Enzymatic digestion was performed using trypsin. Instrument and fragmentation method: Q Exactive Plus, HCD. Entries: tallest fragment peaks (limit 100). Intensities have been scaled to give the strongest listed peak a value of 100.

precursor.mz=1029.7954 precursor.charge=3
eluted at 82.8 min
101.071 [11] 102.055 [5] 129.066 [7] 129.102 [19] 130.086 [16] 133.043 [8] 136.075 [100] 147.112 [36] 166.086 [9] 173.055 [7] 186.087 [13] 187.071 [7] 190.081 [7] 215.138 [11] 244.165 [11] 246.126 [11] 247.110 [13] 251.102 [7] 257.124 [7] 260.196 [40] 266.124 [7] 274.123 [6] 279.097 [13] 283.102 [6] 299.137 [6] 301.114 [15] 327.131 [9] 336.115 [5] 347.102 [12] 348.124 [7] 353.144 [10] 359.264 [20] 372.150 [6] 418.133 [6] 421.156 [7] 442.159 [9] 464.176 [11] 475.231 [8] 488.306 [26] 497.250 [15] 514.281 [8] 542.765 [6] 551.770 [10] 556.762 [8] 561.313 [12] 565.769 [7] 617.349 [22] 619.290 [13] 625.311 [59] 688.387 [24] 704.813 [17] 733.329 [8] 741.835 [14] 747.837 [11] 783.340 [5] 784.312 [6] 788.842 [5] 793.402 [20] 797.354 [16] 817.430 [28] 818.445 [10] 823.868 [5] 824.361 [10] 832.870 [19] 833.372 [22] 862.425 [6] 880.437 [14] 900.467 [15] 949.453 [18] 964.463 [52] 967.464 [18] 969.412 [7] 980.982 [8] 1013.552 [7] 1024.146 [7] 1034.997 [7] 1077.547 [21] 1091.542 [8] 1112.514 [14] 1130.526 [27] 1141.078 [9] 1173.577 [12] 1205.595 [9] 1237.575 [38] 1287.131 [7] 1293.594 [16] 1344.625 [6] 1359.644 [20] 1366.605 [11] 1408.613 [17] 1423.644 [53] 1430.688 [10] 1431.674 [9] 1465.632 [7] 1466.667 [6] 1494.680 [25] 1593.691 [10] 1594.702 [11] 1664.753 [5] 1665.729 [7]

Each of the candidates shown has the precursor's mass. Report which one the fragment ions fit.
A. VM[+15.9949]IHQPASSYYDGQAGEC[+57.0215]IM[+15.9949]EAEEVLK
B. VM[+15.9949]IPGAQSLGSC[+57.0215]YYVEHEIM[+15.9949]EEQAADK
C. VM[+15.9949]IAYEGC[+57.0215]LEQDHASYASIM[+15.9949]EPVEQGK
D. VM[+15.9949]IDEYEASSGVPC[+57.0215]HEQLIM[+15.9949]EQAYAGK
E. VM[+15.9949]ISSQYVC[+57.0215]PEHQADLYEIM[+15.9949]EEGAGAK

The answer is A. A count of matched b and y ions gives 32 for A, 3 for B, 3 for C, 4 for D and 4 for E.

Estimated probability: 0.99
Peak labels:
Q immonium	101.07
E immonium	102.06
internal-AG	129.07
y1-H2O	129.10
y1-NH3	130.09
C(cam) immonium	133.04
Y immonium	136.08
y1	147.11
internal-DG	173.06
internal-GQ	186.09
internal-GE	187.07
internal-C[+57.0215]I-CO	246.13
b2	247.11
internal-SY	251.10
internal-GQA	257.12
y2	260.20
internal-HQ	266.12
internal-C[+57.0215]I	274.12
internal-YD	279.10
internal-YY-CO	299.14
internal-DGQ	301.11
internal-YY	327.13
internal-GEC[+57.0215]	347.10
internal-M[+15.9949]EA	348.12
y3	359.26
internal-DGQA	372.15
internal-C[+57.0215]IM[+15.9949]	421.16
internal-YYD	442.16
internal-YDGQ	464.18
b9-H2O(2+)	475.23
y4	488.31
b4	497.25
b10-H2O(2+)	556.76
b5-CH4SO	561.31
b10(2+)	565.77
y5	617.35
y10(2+)	619.29
b5	625.31
y6	688.39
b12(2+)	704.81
b13(2+)	733.33
y13(2+)	747.84
b14-NH3(2+)	788.84
b7	793.40
b14(2+)	797.35
y7	817.43
b15-H2O(2+)	823.87
b15-NH3(2+)	824.36
b15(2+)	832.87
b15(2+) 13C	833.37
b8-H2O	862.43
b8	880.44
y8-CH4SO	900.47
b9-H2O	949.45
y8	964.46
b9	967.46
y9-CH4SO	1013.55
y9	1077.55
b10-H2O	1112.51
b10	1130.53
y10-CH4SO	1173.58
y10	1237.58
b11	1293.59
b12-CH4SO	1344.63
y12-CH4SO	1359.64
y11	1366.61
b12	1408.61
y12	1423.64
y13-CH4SO	1430.69
b13	1465.63
y13	1494.68
b14	1593.69
b14 13C	1594.70
b15	1664.75